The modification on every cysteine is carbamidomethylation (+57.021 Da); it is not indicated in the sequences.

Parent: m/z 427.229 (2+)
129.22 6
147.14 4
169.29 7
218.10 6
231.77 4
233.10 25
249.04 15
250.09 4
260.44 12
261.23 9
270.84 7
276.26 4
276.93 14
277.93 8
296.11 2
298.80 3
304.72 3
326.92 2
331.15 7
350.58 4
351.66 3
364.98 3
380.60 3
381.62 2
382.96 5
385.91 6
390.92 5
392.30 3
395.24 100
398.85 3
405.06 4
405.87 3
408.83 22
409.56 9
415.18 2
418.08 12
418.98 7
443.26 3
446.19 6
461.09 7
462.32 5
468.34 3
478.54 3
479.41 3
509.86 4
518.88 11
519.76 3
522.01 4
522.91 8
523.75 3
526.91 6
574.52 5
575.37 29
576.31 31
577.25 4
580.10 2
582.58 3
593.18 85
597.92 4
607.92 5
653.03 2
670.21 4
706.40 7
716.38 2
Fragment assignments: 147.14 y1 +K, 218.10 y2 +A, 331.15 y3 +L, 446.19 y4 +D, 593.18 y5 +F, 706.40 y6 +I, 575.37 y5-18, 576.31 y5-17, 233.10 a2, 418.08 p-18^2+, 577.25 y5-17 M+1
Top hit: M(+15.99)IFDLAK
How sure: 99%
PTMs: oxidation on M1 | Molecular formula: C39H64N8O11S | Calculated monoisotopic mass: 852.4415 Da | Backbone bonds with an ion: 6 of 6 | Taxon: Trichococcus patagoniensis | Measured neutral mass: 852.443 Da | Order not fixed by the main ion series: none

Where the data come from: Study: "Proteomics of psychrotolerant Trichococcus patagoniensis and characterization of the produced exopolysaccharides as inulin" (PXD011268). Sample origin: Trichococcus patagoniensis. Conditions of this sample: strain: DSM 18806T; material: cells; treatment: growth at 30 °C; extract: French press lysate, in-gel tryptic digest; fraction: gel slice c. Proteins were proteolysed with trypsin. The instrument in this experiment was LTQ Orbitrap; ions were fragmented by CID. Fragments were measured at unit resolution, so match them within 0.5 m/z.